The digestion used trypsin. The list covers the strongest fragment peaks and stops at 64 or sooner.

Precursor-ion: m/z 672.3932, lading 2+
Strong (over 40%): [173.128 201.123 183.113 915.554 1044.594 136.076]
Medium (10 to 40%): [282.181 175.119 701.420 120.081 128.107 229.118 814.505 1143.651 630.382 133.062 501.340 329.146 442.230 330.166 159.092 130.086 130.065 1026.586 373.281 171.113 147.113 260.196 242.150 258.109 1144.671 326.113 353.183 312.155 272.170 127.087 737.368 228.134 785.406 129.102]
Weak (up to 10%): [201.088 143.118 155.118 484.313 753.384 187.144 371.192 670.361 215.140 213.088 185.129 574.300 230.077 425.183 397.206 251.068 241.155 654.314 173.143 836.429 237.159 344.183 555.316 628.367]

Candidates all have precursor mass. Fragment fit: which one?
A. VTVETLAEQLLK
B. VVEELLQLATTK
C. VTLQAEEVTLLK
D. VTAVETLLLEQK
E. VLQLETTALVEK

A fits best.

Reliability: 0.99
Peak assignments: a2 173.128, b2 201.123, b2-H2O 183.113, y8 915.554, y9 1044.594, b3-H2O 282.181, y6 701.420, int(VE) 229.118, y7 814.505, y5 630.382, y4 501.340, int(AEQ) 329.146, int(LAEQ) 442.230, int(TVE) 330.166, y1-NH3 130.086, y9-H2O 1026.586, y3 373.281, y1 147.113, y2 260.196, int(QL) 242.150, int(EQ) 258.109, int(EQL-H2O) 353.183, int(TVE-H2O) 312.155, y1-H2O 129.102, int(AE) 201.088, y4-NH3 484.313, int(TL-CO) 187.144, int(EQL) 371.192, int(TL) 215.140, int(LA) 185.129, int(ETL) 344.183